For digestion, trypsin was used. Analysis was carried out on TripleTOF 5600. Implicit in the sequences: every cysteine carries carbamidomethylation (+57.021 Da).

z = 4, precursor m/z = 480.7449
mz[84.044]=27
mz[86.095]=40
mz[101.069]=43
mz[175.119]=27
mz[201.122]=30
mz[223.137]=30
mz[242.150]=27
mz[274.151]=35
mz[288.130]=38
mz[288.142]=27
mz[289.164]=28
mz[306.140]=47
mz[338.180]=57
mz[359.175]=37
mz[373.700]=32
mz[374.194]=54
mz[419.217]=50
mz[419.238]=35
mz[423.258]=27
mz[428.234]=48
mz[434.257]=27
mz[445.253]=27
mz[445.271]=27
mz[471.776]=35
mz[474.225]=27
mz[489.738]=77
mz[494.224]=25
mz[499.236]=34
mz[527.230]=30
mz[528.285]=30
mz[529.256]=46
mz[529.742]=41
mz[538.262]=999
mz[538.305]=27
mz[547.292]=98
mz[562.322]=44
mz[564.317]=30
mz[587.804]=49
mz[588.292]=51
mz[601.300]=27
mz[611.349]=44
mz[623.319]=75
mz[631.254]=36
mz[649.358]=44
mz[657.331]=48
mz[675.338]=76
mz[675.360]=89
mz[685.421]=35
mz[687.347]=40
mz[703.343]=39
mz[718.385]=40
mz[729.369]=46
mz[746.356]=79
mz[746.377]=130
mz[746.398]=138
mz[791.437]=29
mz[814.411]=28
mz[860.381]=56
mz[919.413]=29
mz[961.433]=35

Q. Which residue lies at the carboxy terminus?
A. R, arginine.

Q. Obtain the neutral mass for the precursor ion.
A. M = (m/z − 1.00728) × 4 = 1918.950 Da.

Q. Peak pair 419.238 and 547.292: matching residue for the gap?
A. The peaks are 128.054 apart, matching glutamine (Q) with residue mass 128.059.

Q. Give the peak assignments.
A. [(175.12, "y_1"), (445.27, "y_3"), (223.14, "y_3²⁺"), (489.74, "y_8²⁺"), (538.26, "y_9²⁺"), (359.18, "y_9³⁺"), (587.80, "y_10²⁺"), (623.32, "y_11²⁺"), (687.35, "y_12²⁺"), (306.14, "b_3"), (419.24, "b_4"), (547.29, "b_5"), (675.34, "b_6"), (746.38, "b_7"), (428.23, "y_3-NH3"), (860.38, "y_7-NH3"), (961.43, "y_8-NH3"), (529.26, "y_9-H2O²⁺"), (529.74, "y_9-NH3²⁺"), (288.13, "b_3-H2O"), (657.33, "b_6-H2O"), (729.37, "b_7-NH3"), (242.15, "LQ internal"), (84.04, "E-H2O immonium"), (86.10, "L/I immonium")]

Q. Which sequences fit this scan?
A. FSALQQAVPTESTDNRR
Estimated confidence: 0.99